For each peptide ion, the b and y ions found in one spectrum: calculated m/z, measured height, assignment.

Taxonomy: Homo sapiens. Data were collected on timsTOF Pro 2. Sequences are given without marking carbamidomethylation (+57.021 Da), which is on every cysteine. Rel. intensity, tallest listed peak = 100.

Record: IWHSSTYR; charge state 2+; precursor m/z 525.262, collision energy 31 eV
300.171 6 b2
338.182 3 y2
437.230 19 b3
439.230 17 y3
526.262 13 y4
613.294 100 y5
750.353 39 y6
936.432 23 y7

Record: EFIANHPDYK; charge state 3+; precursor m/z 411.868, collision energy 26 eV
310.176 61 y2
330.161 23 y5²⁺
356.674 14 b6²⁺
387.182 47 y6²⁺
422.701 58 y7²⁺
425.203 12 y3
461.239 6 b4
479.243 20 y8²⁺
522.256 100 y4
659.315 38 y5
773.358 6 y6
844.395 19 y7

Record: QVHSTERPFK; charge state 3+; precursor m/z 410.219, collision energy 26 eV
294.181 39 y2
365.193 44 b3
389.216 52 y6²⁺
391.234 35 y3
432.732 60 y7²⁺
468.238 70 b8²⁺
501.262 100 y8²⁺
541.773 10 b9²⁺
547.335 48 y4
550.796 43 y9²⁺
553.273 39 b5
676.378 10 y5
777.425 22 y6
864.457 34 y7

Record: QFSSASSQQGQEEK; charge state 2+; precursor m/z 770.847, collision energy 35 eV
276.134 35 b2
363.166 71 b3
405.198 36 y3
521.235 57 b5
533.257 37 y4
590.278 56 y5
608.267 47 b6
718.337 73 y6
846.395 93 y7
933.427 37 y8
1020.459 100 y9
1091.496 15 y10
1265.539 35 b12
1265.560 64 y12

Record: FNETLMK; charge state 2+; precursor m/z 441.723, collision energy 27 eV
262.119 23 b2
278.153 61 y2
391.161 48 b3
391.237 57 y3
492.209 29 b4
492.285 77 y4
621.328 100 y5
735.371 73 y6

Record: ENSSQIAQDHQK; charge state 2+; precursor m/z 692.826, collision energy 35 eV
412.230 36 y3
527.257 43 y4
655.316 39 y5
659.299 100 b6
726.353 75 y6
839.437 39 y7
1054.528 93 y9
1238.540 75 b11

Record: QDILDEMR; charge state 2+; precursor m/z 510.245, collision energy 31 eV
244.093 15 b2
306.159 14 y2
357.177 17 b3
435.202 38 y3
550.229 100 y4
663.313 51 y5
714.330 4 b6
776.397 56 y6
891.424 28 y7

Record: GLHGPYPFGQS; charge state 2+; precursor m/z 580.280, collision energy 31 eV
234.108 14 y2
291.130 27 y3
308.172 17 b3
365.193 29 b4
438.198 15 y4
462.246 45 b5
535.251 41 y5
625.309 100 b6
698.314 7 y6
722.362 19 b7
869.430 28 b8
926.452 24 b9
1054.510 7 b10

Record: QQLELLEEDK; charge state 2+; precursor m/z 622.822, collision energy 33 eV
257.124 100 b2
262.140 73 y2
633.309 18 y5
746.393 73 y6
875.436 20 y7
988.520 64 y8

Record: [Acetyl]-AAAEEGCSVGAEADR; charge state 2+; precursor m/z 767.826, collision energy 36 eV
256.129 12 b3
290.146 25 y2
361.183 31 y3
385.172 36 b4
490.226 47 y4
514.214 43 b5
561.263 15 y5
571.236 46 b6
618.284 100 y6
717.353 27 y7
731.266 5 b7
804.385 56 y8
818.299 25 b8
964.415 25 y9
1021.437 25 y10
1150.479 13 y11
1279.522 14 y12